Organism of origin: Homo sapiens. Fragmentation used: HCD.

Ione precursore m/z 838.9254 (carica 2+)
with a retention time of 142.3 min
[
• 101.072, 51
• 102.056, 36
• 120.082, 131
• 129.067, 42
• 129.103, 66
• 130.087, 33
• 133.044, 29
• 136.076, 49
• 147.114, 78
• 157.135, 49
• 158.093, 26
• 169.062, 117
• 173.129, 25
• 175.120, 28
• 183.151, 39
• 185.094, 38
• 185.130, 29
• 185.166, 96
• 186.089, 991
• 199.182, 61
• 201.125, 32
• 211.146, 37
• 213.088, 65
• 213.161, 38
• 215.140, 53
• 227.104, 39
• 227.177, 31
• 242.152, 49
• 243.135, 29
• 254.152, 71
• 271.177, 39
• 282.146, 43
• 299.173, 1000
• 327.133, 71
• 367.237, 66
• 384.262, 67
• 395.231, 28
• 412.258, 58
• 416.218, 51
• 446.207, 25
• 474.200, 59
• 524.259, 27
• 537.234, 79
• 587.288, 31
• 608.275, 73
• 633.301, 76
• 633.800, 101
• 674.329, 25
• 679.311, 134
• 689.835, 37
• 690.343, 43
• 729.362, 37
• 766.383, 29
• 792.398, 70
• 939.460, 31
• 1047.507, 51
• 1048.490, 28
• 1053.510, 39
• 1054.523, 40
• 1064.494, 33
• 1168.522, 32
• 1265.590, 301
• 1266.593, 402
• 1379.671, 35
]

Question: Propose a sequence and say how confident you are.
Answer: GQLLPDNFIAAC[+57.0215]TEK
Match probability: 99%
Other contenders: none close

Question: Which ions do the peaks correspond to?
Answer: y1 = 147.114, y4 = 537.234, y5 = 608.275, y6 = 679.311, y7 = 792.398, y8 = 939.460, y9 = 1053.510, y11 = 1265.590, y11(2+) = 633.301, y12(2+) = 689.835, b2 = 186.089, b3 = 299.173, b4 = 412.258, y1-18 = 129.103, y1-17 = 130.087, b2-17 = 169.062, b3-17 = 282.146, b4-17 = 395.231, a2 = 158.093, a3 = 271.177, a4 = 384.262, int(IA-28) = 157.135, int(LP-28) = 183.151, int(PD-28) = 185.094, int(IA) = 185.130, int(LL-28) = 199.182, int(LP) = 211.146, int(PD) = 213.088, int(LL) = 227.177, int(QL) = 242.152, int(PDN) = 327.133, int(PDNF) = 474.200, int(PDNFI) = 587.288, Q immonium = 101.072, E immonium = 102.056, F immonium = 120.082, C(cam) immonium = 133.044, y11(2+) 13C = 633.800, y12(2+) 13C = 690.343, y9 13C = 1054.523, y11 13C = 1266.593